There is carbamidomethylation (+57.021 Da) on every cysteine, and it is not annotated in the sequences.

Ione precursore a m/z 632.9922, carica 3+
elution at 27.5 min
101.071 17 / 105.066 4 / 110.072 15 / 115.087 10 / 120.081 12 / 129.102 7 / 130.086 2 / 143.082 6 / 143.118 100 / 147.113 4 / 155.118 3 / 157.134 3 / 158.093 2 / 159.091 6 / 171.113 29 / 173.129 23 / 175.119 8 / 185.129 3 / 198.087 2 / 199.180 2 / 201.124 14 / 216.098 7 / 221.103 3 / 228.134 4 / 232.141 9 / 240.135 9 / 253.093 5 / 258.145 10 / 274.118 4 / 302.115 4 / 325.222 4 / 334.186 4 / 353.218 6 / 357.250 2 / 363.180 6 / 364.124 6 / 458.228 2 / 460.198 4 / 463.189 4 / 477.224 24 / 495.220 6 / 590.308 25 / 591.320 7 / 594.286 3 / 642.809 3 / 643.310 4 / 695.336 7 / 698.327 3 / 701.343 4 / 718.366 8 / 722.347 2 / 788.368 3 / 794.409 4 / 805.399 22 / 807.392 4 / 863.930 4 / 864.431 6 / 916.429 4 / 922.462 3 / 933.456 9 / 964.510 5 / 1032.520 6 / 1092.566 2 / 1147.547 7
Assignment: GLSILT[Formyl]HDVQSQLNMGR (fairly high, 85%)
Mods: formylation on T6; Formula: C79H133N25O27S; Calculated mass: 1895.9523 Da; Bond coverage: 13 of 16; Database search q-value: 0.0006; Measured neutral mass: 1895.955 Da
Matched peaks: [(101.071, "imm(Q)"), (110.072, "imm(H)"), (143.118, "a2"), (158.093, "y1-NH3"), (171.113, "b2"), (173.129, "int. LS-CO"), (175.119, "y1"), (198.087, "int. QS-H2O"), (201.124, "int. LS"), (216.098, "int. QS"), (228.134, "int. VQ"), (232.141, "y2"), (240.135, "b3-H2O"), (253.093, "int. HD"), (258.145, "b3"), (353.218, "b4-H2O"), (363.180, "y3"), (458.228, "y8-H2O(2+)"), (460.198, "y4-NH3"), (477.224, "y4"), (495.220, "int. LT[Formyl]HD"), (590.308, "y5"), (642.809, "y11(2+)"), (643.310, "y11(2+) 13C"), (698.327, "y12-H2O(2+)"), (701.343, "y6-NH3"), (718.366, "y6"), (788.368, "y7-NH3"), (805.399, "y7"), (863.930, "y15(2+)"), (864.431, "y15(2+) 13C"), (916.429, "y8-NH3"), (933.456, "y8"), (964.510, "b9"), (1032.520, "y9"), (1092.566, "b10"), (1147.547, "y10")]

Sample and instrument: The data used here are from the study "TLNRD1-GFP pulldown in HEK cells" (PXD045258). The biological source of the sample is Homo sapiens. Sample conditions: strain: HEK293T; material: cell lysate; genotype: transient expression of GFP-TLNRD1; treatment: GFP-TLNRD1 bait; medium: DMEM with 10% fetal bovine serum; extract: GFP-Trap pulldown. Cleavage enzyme: trypsin. Spectra were acquired by HCD fragmentation; the instrument was Orbitrap Fusion Lumos.